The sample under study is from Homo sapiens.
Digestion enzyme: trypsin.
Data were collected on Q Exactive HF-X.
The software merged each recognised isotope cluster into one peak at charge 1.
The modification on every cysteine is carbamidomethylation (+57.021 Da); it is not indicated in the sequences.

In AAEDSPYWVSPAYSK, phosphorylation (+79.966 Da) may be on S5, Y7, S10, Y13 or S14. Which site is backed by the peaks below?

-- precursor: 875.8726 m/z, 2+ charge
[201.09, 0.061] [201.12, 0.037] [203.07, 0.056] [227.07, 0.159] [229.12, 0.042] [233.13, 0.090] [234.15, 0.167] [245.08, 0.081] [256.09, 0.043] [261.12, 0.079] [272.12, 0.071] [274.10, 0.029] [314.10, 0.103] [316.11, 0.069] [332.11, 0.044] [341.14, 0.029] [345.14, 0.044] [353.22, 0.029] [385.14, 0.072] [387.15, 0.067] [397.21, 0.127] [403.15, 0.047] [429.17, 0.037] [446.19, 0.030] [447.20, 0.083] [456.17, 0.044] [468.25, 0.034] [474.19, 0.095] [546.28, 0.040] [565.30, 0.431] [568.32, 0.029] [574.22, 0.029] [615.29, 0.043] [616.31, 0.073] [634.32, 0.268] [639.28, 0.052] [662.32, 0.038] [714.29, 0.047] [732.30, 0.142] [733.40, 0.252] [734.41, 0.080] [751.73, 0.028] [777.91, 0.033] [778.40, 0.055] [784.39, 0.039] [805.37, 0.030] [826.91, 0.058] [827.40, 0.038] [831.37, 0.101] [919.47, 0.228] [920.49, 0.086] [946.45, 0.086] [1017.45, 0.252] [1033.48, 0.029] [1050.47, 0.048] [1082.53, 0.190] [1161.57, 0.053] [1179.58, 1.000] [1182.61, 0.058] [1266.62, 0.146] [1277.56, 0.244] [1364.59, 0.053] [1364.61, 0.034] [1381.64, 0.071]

y6 at 732.30, y7 at 831.37 and y8 at 1017.45 will fit S10 but will not fit Y7. The site that agrees with y3 at 397.21, y4 at 468.25 and y5 at 565.30 is S10 and not Y13. Agreement with y2 at 234.15, y3 at 397.21 and y5 at 565.30 is found for S10 but not for S14. The site of modification is S10; the peptide is AAEDSPYWVS(+79.97)PAYSK.

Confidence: confident, 99%
Interpreted peaks:
- 234.15: y2
- 397.21: y3
- 468.25: y4
- 565.30: y5
- 732.30: y6
- 831.37: y7
- 1017.45: y8
- 1277.56: y10
- 639.28: y10²⁺
- 1364.59: y11
- 272.12: b3
- 387.15: b4
- 474.19: b5
- 634.32: y6-H3PO4
- 714.29: y6-H2O
- 733.40: y7-H3PO4
- 919.47: y8-H3PO4
- 1082.53: y9-H3PO4
- 1179.58: y10-H3PO4
- 1266.62: y11-H3PO4
- 1381.64: y12-H3PO4
- 456.17: b5-H2O
- 446.19: a5
- 201.09: int(AE)
- 203.07: int(DS)
- 227.07: int(ED-H2O)
- 233.13: int(PY-CO)
- 245.08: int(ED)
- 261.12: int(PY)
- 314.10: int(EDS-H2O)
- 316.11: int(AED)
- 332.11: int(EDS)
- 403.15: int(AEDS)
- 447.20: int(PYW)